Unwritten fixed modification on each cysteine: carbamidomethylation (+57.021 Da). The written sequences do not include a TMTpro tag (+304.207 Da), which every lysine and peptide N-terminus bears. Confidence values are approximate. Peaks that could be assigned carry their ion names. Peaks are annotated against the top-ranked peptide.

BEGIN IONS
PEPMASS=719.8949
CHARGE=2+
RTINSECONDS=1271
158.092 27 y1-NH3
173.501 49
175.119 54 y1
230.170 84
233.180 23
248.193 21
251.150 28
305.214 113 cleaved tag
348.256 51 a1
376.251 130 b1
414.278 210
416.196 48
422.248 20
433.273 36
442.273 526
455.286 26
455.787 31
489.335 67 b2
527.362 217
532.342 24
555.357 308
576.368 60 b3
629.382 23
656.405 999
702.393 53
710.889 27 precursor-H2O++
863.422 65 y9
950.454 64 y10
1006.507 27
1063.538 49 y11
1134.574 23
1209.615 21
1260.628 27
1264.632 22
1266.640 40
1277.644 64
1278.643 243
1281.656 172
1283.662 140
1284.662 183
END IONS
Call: AISPTSATSSGR
Confidence in the match: 0.90
PTMs: only the fixed ones; Elemental formula: C53[13C]7H104N16[15N]2O22; Calculated mass: 1437.7748 Da; Error: +0.3 ppm; Share of listed intensity explained: 16%; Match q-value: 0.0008; Neutral mass: 1437.775 Da; Residues whose order the peaks leave open: P4-G11

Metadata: Taxon: Rattus norvegicus. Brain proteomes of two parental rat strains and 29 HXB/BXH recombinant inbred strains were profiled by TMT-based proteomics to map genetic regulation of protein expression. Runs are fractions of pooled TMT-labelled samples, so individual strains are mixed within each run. Recorded for this sample: material: whole brain. Proteins were proteolysed with trypsin. Instrument: Orbitrap Fusion (fragmentation by HCD).